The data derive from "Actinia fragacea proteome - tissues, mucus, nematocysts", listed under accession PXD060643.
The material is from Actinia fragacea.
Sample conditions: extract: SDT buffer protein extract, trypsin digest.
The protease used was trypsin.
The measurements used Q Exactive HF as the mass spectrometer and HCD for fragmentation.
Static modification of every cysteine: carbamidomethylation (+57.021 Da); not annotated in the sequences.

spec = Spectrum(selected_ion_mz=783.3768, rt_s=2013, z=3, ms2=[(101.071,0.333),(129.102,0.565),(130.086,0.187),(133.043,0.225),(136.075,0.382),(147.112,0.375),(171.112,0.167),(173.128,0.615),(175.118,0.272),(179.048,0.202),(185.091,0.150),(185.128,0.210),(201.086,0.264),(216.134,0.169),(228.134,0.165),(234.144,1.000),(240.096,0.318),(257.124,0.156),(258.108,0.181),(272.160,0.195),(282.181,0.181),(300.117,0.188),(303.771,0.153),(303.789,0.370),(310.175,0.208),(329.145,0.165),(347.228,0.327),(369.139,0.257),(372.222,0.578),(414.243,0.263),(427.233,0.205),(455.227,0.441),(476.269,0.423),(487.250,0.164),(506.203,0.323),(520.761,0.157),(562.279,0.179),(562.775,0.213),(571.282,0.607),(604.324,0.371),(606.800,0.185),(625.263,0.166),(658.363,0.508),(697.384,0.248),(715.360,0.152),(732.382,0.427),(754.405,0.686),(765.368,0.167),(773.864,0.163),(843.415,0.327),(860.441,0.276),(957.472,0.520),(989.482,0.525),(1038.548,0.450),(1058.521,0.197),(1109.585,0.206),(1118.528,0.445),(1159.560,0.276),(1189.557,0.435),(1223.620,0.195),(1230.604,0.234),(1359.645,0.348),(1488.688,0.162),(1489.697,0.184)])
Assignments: 147.11 y1 +K; 234.14 y2 +S; 347.23 y3 +I; 476.27 y4 +E; 604.32 y5 +Q; 732.38 y6 +Q; 860.44 y7 +Q; 989.48 y8 +E; 1118.53 y9 +E; 1189.56 y10 +A; 414.24 b4; 658.36 b6 +PF; 957.47 b9 +PSD; 1058.52 b10 +T; 1159.56 b11 +T; 1230.60 b12 +A; 1359.65 b13 +E; 1488.69 b14 +E; 129.10 y1-H2O; 130.09 y1-NH3; 216.13 y2-H2O; 715.36 y6-NH3; 843.42 y7-NH3; 520.76 b10-H2O^2; 571.28 b11-H2O^2; 606.80 b12-H2O^2; 173.13 a2; 171.11 LG internal; 185.09 PS internal; 201.09 AE internal; 240.10 EQ-H2O internal; 257.12 QQ internal; 258.11 EQ internal; 300.12 PSD internal; 101.07 imm. Q; 1489.70 b14 isotope
Best match: SLGRPFPSDTTAEEQQQEISK
Match confidence: very likely
Modified residues: none
Matched intensity: 62%
Bonds covered: 14 of 20